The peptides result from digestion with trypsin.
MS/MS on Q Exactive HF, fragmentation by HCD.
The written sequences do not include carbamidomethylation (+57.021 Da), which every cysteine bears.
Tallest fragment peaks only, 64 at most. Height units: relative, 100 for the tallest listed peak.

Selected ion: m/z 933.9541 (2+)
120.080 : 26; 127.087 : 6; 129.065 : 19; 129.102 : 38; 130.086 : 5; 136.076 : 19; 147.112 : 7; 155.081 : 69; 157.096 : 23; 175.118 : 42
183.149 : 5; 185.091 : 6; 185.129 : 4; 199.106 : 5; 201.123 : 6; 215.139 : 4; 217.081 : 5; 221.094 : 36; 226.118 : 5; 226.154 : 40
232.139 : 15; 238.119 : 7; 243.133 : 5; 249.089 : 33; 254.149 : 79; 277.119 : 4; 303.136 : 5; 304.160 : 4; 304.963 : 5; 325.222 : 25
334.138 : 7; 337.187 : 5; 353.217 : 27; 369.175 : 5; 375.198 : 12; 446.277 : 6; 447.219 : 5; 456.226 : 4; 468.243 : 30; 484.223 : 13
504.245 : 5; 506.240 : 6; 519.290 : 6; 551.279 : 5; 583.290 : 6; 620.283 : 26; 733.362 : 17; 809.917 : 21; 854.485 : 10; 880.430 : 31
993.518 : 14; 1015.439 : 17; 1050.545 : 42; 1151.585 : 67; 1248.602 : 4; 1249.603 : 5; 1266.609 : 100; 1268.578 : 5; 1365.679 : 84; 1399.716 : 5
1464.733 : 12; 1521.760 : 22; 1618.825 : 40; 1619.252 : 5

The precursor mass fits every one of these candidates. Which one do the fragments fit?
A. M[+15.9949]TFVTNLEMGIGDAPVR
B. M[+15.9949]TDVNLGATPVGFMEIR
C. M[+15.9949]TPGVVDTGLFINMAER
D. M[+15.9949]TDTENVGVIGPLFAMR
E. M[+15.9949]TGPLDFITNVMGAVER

Answer: C
Count of matched b and y ions: 4 for A, 4 for B, 17 for C, 4 for D and 6 for E.

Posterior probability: 99%
Assignments:
1266.609 → y11
1365.679 → y12
254.149 → int PGV
155.081 → int PG
1151.585 → y10
175.118 → y1
1050.545 → y9
1618.825 → y15
129.102 → int GV-CO
221.094 → a2
249.089 → b2
880.430 → y7
468.243 → int PGVVD
353.217 → int PGVV
120.080 → immonium F
620.283 → y5
157.096 → int GV
1521.760 → y14
809.917 → y15^2+
733.362 → y6
993.518 → y8
484.223 → b5-H2O
375.198 → y3
1464.733 → y13
185.091 → b2-CH4SO
127.087 → int PG-CO
583.290 → b6-H2O
506.240 → y4
1249.603 → y11-NH3
217.081 → int DT
199.106 → int TP
304.160 → y2
1248.602 → y11-H2O